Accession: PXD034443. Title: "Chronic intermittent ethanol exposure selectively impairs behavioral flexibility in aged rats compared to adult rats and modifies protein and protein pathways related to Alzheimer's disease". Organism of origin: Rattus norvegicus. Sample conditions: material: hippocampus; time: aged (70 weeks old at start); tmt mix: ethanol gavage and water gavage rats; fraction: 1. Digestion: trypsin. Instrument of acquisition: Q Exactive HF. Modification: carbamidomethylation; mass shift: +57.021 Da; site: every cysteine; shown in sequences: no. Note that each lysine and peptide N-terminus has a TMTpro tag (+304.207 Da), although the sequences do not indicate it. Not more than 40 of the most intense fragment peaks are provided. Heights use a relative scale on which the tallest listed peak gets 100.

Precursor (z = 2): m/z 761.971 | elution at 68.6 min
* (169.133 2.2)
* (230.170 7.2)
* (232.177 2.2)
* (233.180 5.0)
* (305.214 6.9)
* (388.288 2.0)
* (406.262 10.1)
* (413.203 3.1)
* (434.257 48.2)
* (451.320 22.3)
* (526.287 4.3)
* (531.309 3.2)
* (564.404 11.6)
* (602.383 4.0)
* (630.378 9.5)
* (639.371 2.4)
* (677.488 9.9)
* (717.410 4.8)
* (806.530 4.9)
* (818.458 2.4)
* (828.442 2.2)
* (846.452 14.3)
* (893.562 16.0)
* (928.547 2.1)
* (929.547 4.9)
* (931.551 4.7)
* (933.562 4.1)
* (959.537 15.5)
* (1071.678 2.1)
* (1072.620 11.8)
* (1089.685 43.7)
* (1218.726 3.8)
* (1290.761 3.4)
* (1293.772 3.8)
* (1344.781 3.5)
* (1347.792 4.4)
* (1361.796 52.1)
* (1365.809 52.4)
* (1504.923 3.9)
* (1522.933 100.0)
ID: EPVSELLK (almost certain, 99%)
Mods: only the fixed ones | Formula: C57[13C]14H121N11[15N]4O20 | Calculated monoisotopic mass: 1521.9263 Da | Explained intensity: 69% | Cleavages seen: 7 of 7 | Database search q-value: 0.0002 | From protein: Cathepsin D (Ctsd, P24268) | Species: Rattus norvegicus | Order taken from the database: none
Annotation: 451.320 is y1, 564.404 is y2, 677.488 is y3, 806.530 is y4, 893.562 is y5, 1089.685 is y7, 434.257 is b1, 531.309 is b2, 630.378 is b3, 717.410 is b4, 846.452 is b5, 959.537 is b6, 1072.620 is b7, 1071.678 is y7-H2O, 828.442 is b5-H2O, 406.262 is a1, 602.383 is a3, 818.458 is a5, 1522.933 is parent, 413.203 is int PVSE, 526.287 is int PVSEL, 639.371 is int PVSELL, 305.214 is cleaved tag